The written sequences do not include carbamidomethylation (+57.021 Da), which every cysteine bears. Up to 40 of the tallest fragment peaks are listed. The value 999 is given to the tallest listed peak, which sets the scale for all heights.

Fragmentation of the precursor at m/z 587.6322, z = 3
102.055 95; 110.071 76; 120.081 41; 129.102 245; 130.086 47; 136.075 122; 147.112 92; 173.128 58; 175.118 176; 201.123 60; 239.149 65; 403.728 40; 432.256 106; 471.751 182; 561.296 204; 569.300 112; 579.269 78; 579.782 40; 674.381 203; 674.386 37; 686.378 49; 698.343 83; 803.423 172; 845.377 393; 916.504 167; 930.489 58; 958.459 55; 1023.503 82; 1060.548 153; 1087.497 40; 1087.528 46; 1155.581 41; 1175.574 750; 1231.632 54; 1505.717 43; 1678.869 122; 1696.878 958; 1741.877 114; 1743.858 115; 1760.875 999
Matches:
  VRPSEEM[Oxidation]LELEKER [0.99]
Mods: oxidation on M7 | Formula: C73H125N21O27S | Bond coverage: 9 of 13 | Source protein: PALM2-AKAP2 fusion protein (PALM2AKAP2, Q9Y2D5) | Residues: 440-453 | Precursor neutral mass: 1759.875 Da
Peak identities: {"1760.875": "p+", "845.377": "b7+", "561.296": "y4+", "674.381": "y5+", "175.118": "y1+", "803.423": "y6+", "916.504": "y7+", "569.300": "b5+", "432.256": "y3+", "102.055": "imm(E)", "698.343": "b6+", "1023.503": "b9-CH4SO+", "239.149": "b2-NH3+", "958.459": "b8+", "1505.717": "y12+", "120.081": "b2-NH3++", "1087.497": "b9+"}

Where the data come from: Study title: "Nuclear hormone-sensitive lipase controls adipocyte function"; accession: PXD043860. The sample analysed here came from Homo sapiens. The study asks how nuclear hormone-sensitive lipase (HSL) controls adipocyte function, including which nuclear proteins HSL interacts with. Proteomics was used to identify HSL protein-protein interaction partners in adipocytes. The digesting enzyme was trypsin. The instrument used was Q Exactive. The software merged each recognised isotope cluster into one peak at charge 1.